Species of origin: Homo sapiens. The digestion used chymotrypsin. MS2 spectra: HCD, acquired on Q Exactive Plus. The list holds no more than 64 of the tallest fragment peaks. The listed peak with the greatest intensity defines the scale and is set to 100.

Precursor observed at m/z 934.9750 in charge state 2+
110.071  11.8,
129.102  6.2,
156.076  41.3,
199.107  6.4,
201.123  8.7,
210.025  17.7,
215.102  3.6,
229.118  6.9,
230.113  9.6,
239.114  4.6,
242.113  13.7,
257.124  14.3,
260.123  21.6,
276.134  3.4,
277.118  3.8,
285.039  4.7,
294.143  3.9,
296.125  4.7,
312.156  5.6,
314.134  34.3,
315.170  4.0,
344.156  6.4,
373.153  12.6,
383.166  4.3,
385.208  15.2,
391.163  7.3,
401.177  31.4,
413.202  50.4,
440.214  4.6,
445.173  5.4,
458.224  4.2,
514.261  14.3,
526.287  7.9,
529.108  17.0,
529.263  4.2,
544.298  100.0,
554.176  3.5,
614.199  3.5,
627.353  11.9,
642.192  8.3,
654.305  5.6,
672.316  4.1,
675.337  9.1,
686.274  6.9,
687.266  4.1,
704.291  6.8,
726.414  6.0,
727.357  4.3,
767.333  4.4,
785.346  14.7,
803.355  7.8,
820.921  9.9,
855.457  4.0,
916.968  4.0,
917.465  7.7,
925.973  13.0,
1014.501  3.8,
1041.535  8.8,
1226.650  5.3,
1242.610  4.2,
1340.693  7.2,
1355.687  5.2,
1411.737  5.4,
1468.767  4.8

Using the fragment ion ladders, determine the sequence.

The 2+ precursor at m/z 934.9750 corresponds to a neutral mass of 1867.935 Da.

We read the y series from the C-terminus, starting from water plus a proton (19.018):
y1 156.076: +137.058 = H
y2 257.124: +101.048 = T
y3 344.156: +87.032 = S
y4 401.177: +57.021 = G
y5 514.261: +113.084 = L/I
y7 726.414: +212.153 = perhaps L/I + V (order unknown)
y8 855.457: +129.043 = E
y9 1041.535: +186.078 = W
y11 1226.650: +185.115 = perhaps G + K (order unknown)
y12 1340.693: +114.043 = N
y13 1411.737: +71.044 = A
The last y ion falls 457.21 short of MH+, which corresponds to a gap of unknown composition

b-ion series, N-terminus onward, starting at 1.007 (a proton):
b2 229.118: +228.111 = perhaps D + L/I, or E + V, or M + P (order unknown)
b4 458.224: +229.106 = perhaps Q + T (order unknown)
b5 529.263: +71.039 = A
b? 1014.501: +485.238 = a gap of unknown composition
b? 1242.610: +228.109 = perhaps D + L/I, or E + V, or M + P (order unknown)
b? 1355.687: +113.077 = L/I
b? 1468.767: +113.080 = L/I

Across the two ladders, b 1242.610 to the complement of y 726.414: 99.07 = V

These steps get as far as (228.111 Da)(229.106 Da)AN(185.115 Da)WEVLLGSTH, leaving the gaps open. Each L may be isoleucine.

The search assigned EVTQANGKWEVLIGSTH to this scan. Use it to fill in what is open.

228.111 Da is EV, whose residues add up to 228.111.
229.106 Da is TQ, whose residues add up to 229.106.
185.115 Da is GK, whose residues add up to 185.116.
Whole peptide: calculated 1867.943 Da, measured 1867.935.

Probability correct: 99%
Assigned peaks: 156.076 [y(1)+], 257.124 [y(2)+], 344.156 [y(3)+], 401.177 [y(4)+], 514.261 [y(5)+], 726.414 [y(7)+], 855.457 [y(8)+], 1041.535 [y(9)+], 1226.650 [y(11)+], 1340.693 [y(12)+], 1411.737 [y(13)+], 820.921 [y(15)++], 229.118 [b(2)+], 458.224 [b(4)+], 529.263 [b(5)+], 1014.501 [b(9)+], 1242.610 [b(11)+], 1355.687 [b(12)+], 1468.767 [b(13)+], 239.114 [y(2)-H2O+], 383.166 [y(4)-H2O+], 312.156 [b(3)-H2O+], 440.214 [b(4)-H2O+], 201.123 [a(2)+], 925.973 [prec-H2O++], 110.071 [Imm-H]